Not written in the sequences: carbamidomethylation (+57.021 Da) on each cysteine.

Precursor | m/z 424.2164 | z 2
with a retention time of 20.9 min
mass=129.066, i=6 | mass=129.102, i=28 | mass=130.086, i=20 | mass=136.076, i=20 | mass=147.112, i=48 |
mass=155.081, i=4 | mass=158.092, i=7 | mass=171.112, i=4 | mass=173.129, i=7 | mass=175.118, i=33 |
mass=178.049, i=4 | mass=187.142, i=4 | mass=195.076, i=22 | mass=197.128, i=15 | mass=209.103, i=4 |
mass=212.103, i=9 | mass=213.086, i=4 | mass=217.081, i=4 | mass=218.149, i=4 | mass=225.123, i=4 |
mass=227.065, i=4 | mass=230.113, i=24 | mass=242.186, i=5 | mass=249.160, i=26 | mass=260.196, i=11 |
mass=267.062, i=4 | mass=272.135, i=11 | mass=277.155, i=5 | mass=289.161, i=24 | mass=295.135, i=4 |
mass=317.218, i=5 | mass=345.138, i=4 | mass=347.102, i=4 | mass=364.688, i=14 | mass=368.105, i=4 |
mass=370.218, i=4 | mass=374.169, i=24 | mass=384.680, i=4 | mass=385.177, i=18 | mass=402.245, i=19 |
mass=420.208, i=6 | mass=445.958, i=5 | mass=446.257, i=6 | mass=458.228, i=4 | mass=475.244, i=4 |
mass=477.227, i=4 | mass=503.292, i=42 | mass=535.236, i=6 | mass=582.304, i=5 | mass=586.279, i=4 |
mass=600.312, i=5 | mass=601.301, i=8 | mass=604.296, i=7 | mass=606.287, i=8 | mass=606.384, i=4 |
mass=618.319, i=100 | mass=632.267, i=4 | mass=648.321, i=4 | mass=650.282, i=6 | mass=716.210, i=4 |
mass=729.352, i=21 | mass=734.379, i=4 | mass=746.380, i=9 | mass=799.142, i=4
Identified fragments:
y_5 618.319
y_4 503.292
y_1 175.118
b_2 230.113
y_2 289.161
y_6-NH3 729.352
y_3 402.245
y_6-H2O++ 364.688
y_2-NH3 272.135
b_2-H2O 212.103
y_6 746.380
y_1-NH3 158.092
y_5-H2O 600.312
b_2-NH3 213.086
b_3 345.138
DT internal 217.081
Match: TQDTINR
Match probability: 0.99
Modifications: none
Chemical formula: C33H58N12O14
Calculated monoisotopic mass: 846.4195 Da
Share of listed intensity explained: 44%
Bonds covered: 6 of 6
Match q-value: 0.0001
Protein's organism: Homo sapiens
Stretches of unproven order: none

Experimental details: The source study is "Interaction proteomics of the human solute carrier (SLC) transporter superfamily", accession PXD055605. The sample under study is from Homo sapiens. Sample conditions: strain: HEK 293 Jump In T-REx; material: cells; genotype: overexpression of strep-HA-tagged SLC15A3; treatment: doxycycline induction; dose: 1 µg/mL doxycycline; time: 24 h induction; medium: high-glucose DMEM with 10% FBS; extract: StrepTactin affinity purification. Digestion protease: trypsin. Tandem mass spectra were obtained on Q Exactive by means of HCD fragmentation.